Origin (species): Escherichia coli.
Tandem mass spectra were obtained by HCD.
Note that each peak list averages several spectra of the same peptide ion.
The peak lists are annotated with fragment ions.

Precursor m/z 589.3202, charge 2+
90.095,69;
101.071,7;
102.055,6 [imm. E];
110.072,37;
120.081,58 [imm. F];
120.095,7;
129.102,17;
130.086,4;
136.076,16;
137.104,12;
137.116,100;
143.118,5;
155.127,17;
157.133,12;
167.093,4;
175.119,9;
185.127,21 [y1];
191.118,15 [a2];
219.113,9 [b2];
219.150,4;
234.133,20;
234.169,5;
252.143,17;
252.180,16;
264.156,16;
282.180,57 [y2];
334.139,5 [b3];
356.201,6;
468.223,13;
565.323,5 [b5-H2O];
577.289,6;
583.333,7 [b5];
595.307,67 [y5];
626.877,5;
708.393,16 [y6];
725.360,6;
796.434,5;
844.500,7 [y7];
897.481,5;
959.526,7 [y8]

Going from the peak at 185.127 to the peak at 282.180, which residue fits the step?
It works out to 97.053, which fits proline (P) (residue mass 97.053).

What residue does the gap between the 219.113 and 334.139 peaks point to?
A residue mass of 115.027, that of aspartate (D), matches the observed gap of 115.026.

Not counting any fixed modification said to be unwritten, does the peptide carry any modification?
Yes, this peptide carries a heavy SILAC label on K4 and a heavy SILAC label on R10.

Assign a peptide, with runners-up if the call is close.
{"FADK[+8.0142]LPSEPR[+10.0083]": "very strong"}

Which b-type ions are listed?
b2, b3 and b5.

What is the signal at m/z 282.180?
For m/z 282.180, the assignment is y2: the last 2 residues (PR), charge 1+.

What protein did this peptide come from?
Homoserine kinase (thrB, P00547), residues 52 to 61.

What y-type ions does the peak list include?
y1, y2, y5, y6, y7 and y8.